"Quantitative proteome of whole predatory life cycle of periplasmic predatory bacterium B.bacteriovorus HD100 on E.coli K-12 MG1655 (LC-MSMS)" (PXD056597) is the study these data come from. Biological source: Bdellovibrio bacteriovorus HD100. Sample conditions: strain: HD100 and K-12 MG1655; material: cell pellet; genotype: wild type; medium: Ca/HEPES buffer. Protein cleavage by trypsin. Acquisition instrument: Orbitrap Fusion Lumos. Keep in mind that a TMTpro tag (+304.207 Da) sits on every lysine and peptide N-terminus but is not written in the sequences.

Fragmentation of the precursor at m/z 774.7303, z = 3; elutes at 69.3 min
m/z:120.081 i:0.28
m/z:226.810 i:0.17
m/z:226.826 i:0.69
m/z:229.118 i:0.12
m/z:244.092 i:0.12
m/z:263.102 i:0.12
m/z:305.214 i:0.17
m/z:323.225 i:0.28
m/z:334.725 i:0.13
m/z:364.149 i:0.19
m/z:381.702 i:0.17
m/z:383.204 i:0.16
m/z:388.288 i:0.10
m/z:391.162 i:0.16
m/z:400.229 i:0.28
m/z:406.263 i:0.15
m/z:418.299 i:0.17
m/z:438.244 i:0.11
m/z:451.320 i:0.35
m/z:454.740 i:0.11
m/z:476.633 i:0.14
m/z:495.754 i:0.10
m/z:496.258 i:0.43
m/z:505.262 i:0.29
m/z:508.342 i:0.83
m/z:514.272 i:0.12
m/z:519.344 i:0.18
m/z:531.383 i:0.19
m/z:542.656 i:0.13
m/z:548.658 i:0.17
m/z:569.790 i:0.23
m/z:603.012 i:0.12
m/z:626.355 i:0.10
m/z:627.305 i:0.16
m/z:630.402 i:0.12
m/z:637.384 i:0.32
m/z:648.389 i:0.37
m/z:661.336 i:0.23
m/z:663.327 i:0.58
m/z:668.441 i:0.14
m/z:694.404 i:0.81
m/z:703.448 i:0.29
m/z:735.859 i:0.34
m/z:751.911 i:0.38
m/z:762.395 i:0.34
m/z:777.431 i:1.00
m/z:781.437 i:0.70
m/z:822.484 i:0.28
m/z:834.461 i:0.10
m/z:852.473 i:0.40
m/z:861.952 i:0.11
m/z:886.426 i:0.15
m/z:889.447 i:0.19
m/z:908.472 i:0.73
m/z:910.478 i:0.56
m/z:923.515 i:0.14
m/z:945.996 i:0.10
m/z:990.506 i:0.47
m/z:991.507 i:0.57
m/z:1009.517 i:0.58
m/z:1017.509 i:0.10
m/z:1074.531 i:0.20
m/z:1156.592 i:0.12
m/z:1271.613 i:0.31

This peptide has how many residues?
16 residues long.

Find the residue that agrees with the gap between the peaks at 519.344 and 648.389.
Observed difference: 129.045. Matching residue: glutamate (E). Residue mass: 129.043.

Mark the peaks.
mz,ion
777.431,b4
508.342,y2
694.404,y4
908.472,b5
781.437,y5
1009.517,b6
991.507,b6-H2O
852.473,y6
648.389,b3
451.320,y1
637.384,y3
1271.613,b8
120.081,imm(F)
364.149,int TFD
519.344,b2
305.214,tag ion
391.162,int FDQ
406.263,b1
923.515,y7
263.102,int FD
244.092,int DQ
1156.592,b7
834.461,y6-H2O

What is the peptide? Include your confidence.
TIEEMTFDQAASGEGK, very strong